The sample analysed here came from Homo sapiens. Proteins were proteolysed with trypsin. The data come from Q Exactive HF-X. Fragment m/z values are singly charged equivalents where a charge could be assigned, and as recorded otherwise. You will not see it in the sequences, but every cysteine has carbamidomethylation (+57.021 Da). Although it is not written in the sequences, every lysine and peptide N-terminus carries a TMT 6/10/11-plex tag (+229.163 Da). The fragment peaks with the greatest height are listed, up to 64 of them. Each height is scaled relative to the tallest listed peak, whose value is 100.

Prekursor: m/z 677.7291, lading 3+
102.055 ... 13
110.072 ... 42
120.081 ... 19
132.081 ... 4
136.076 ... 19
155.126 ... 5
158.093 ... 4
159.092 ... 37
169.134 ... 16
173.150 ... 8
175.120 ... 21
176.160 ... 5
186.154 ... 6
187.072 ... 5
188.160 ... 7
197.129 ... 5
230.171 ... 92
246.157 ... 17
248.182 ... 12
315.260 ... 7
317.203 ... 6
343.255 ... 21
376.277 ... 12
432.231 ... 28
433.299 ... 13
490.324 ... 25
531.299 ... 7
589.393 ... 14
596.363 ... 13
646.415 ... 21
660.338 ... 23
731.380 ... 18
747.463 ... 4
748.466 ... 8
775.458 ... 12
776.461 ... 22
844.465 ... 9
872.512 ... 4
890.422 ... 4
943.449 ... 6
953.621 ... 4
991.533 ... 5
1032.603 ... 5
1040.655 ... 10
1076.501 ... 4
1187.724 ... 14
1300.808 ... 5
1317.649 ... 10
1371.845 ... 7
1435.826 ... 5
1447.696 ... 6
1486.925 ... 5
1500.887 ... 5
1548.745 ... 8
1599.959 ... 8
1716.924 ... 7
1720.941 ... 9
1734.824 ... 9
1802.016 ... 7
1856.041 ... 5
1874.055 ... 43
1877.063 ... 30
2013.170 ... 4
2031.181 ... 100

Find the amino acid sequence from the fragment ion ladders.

Precursor m/z 677.7291 at 3+ works out to 2030.165 Da neutral mass.

Reading from the C-terminal end, the y series starts at water plus a proton (19.018):
y1 376.277: +357.259 = K(+229.16)
y2 433.299: +57.022 = G
y3 596.363: +163.064 = Y
y4 953.621: +357.258 = K(+229.16)
y5 1040.655: +87.034 = S
y6 1187.724: +147.069 = F
y7 1300.808: +113.084 = L/I
y8 1371.845: +71.037 = A
y9 1500.887: +129.042 = E
y10 1599.959: +99.072 = V
Remainder from the last y ion to MH+: 431.21 = a gap that may be D + S, after taking off the terminal +229.16 (this step gives no order)

b ladder, starting at 1.007 for a proton, read from the N-terminus:
b1 317.203: +316.196 = S with the terminal +229.16
b2 432.231: +115.028 = D
b3 531.299: +99.068 = V
b4 660.338: +129.039 = E
b5 731.380: +71.042 = A
b6 844.465: +113.085 = L/I
b7 991.533: +147.068 = F
b9 1435.826: +444.293 = a gap that may be K(+229.16) + S (this step gives no order)
MH+ minus water minus the last b ion: 577.34 = unidentified residues

Match = SDVEAIFSKYGK, mass (calc.) = 2030.166 Da. The ladders do not distinguish L from I.

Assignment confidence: 99%
Labelled peaks: Imm-E = 102.055; Imm-F = 120.081; Imm-Y = 136.076; tag ion = 230.171; b1 = 317.203; y1 = 376.277; b2 = 432.231; y2 = 433.299; b3 = 531.299; y3 = 596.363; b4 = 660.338; b5 = 731.380; b6 = 844.465; y4 = 953.621; b7 = 991.533; y5 = 1040.655; y6 = 1187.724; y7 = 1300.808; y8 = 1371.845; b9 = 1435.826; y9 = 1500.887; y10 = 1599.959; p = 2031.181